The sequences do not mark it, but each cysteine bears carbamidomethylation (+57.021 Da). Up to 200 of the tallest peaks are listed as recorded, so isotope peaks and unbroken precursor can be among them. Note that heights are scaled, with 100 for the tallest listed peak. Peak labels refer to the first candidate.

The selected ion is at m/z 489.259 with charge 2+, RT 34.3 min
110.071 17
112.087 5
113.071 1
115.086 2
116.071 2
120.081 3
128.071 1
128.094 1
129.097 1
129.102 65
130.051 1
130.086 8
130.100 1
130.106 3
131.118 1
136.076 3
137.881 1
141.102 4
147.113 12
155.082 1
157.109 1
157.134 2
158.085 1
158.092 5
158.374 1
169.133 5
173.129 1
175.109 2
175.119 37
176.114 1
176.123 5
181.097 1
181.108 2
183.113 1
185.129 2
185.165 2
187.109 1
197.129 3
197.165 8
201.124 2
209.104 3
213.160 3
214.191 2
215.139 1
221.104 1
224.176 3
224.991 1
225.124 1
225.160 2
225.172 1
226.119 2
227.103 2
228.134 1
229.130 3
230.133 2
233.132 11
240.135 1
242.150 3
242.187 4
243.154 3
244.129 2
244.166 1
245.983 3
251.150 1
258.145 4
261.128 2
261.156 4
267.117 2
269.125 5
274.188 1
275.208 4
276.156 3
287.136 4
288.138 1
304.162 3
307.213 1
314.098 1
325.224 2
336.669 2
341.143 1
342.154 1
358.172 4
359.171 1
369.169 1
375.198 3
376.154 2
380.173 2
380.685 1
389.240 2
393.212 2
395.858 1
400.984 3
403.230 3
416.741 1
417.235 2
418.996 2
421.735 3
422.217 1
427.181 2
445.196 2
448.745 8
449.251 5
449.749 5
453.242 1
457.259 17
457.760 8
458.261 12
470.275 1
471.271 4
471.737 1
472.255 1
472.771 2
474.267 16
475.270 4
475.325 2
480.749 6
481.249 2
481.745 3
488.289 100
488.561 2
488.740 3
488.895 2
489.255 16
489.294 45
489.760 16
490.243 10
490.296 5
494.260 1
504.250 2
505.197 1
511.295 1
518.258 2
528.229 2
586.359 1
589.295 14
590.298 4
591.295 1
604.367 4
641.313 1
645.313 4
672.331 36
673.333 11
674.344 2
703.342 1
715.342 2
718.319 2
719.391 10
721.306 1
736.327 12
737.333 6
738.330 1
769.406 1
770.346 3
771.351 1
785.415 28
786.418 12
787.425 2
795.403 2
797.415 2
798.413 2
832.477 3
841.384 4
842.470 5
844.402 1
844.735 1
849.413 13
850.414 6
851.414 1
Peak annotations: 112.087 is immonium R-NH3 | 157.109 is y1-H2O | 158.092 is y1-NH3 | 175.119 is y1 | 176.123 is y1 M+1 | 214.191 is a2 | 224.176 is b2-H2O | 225.160 is b2-NH3 | 242.187 is b2 | 287.136 is y2-NH3 | 288.138 is y2-NH3 M+1 | 304.162 is y2 | 325.224 is b3-CH4SO | 376.154 is internal LM[Oxidation]D | 403.230 is y3 | 457.259 is parent-CH4SO++ | 457.760 is parent-CH4SO++ M+1 | 474.267 is y4 | 475.270 is y4 M+1 | 480.749 is parent-NH3++ | 481.249 is parent-NH3++ M+1 | 489.255 is parent++ | 489.760 is parent++ M+1 | 504.250 is b4 | 589.295 is y5 | 590.298 is y5 M+1 | 672.331 is y6-CH4SO | 673.333 is y6-CH4SO M+1 | 718.319 is y6-H2O | 736.327 is y6 | 737.333 is y6 M+1 | 738.330 is y6 M+2 | 785.415 is y7-CH4SO | 786.418 is y7-CH4SO M+1 | 787.425 is y7-CH4SO M+2 | 849.413 is y7 | 850.414 is y7 M+1 | 851.414 is y7 M+2
Best hit: KLM[Oxidation]DAVER
Assignment confidence: 0.99
Elemental formula: C40H72N12O14S
Share of listed intensity explained: 36%
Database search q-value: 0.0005
From protein: Beta sliding clamp (dnaN, A0A857DEU1)

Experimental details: The sample analysed here came from Dehalobacter restrictus. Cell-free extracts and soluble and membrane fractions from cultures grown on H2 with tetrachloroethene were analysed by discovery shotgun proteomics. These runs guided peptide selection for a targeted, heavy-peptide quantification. Enzymatic digestion was performed using trypsin. MS/MS on Orbitrap Exploris 480, fragmentation by HCD.